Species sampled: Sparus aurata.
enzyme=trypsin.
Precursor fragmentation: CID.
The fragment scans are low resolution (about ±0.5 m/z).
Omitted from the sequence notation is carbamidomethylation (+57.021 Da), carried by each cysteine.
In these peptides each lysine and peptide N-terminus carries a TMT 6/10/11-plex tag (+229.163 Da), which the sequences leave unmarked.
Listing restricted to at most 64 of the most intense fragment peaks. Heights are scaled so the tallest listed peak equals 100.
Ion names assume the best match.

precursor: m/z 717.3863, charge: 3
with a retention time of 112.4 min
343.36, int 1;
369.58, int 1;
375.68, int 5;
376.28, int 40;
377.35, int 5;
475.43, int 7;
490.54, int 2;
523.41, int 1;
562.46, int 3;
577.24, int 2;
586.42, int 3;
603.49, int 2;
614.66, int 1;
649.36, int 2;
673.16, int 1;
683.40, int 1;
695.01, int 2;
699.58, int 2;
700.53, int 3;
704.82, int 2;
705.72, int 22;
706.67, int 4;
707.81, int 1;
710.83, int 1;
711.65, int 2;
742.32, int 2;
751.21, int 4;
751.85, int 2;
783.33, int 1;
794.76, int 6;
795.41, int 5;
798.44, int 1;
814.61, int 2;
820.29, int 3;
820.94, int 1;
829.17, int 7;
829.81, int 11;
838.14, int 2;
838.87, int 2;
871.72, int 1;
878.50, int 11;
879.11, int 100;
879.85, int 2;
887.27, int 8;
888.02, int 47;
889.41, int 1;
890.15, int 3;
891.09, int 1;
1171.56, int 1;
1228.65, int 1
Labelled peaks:
- 879.11: b15-H2O++
- 888.02: b15++
- 376.28: y1
- 829.81: b14-H2O++
- 475.43: y2
- 377.35: y1 13C
- 562.46: y3
- 586.42: b9++
- 695.01: b11++
- 649.36: y4
ID: AQEAIENSVGCLSSVK [high]
Calculated monoisotopic mass: 2149.1455 Da | Matched intensity: 64% | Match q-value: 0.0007 | Taxon: Sparus aurata | Observed mass: 2149.137 Da